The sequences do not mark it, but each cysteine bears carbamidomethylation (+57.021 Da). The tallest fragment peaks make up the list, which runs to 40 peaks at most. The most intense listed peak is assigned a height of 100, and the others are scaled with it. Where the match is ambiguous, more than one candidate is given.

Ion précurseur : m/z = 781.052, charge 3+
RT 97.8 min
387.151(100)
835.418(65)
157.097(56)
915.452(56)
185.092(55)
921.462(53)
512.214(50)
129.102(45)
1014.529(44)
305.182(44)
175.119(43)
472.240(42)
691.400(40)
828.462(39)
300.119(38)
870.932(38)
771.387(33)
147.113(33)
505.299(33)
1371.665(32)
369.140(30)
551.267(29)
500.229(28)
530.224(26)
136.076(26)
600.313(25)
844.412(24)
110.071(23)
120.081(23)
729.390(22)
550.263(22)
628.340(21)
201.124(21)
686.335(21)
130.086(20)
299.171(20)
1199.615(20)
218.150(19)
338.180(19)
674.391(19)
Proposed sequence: SPSDITAGAGLGDGQWHSVSLSAK
Estimated probability: 99%
Close rivals: -
Chemical formula: C100H157N29O36; Calculated mass: 2340.1346 Da; Cleavages seen: 15 of 23; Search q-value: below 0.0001; Protein: Contactin-associated protein-like 4 (Cntnap4, Q99P47); Organism: Mus musculus; Observed mass: 2340.134 Da
Ion assignments: b4 at 387.151; y17++ at 835.418; a2 at 157.097; b2 at 185.092; y19++ at 921.462; y1-H2O at 129.102; y9 at 1014.529; y3 at 305.182; a5 at 472.240; y7 at 691.400; y8 at 828.462; internal PSD at 300.119; y18++ at 870.932; y15++ at 771.387; y1 at 147.113; y5 at 505.299; y13 at 1371.665; b4-H2O at 369.140; b5 at 500.229; y11++ at 600.313; H immonium at 110.071; y2-NH3 at 201.124; y13++ at 686.335; y1-NH3 at 130.086; internal GAGL at 299.171; y11 at 1199.615; y2 at 218.150

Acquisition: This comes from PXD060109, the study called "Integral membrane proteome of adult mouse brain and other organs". Biological source: Mus musculus. The peptides result from digestion with trypsin.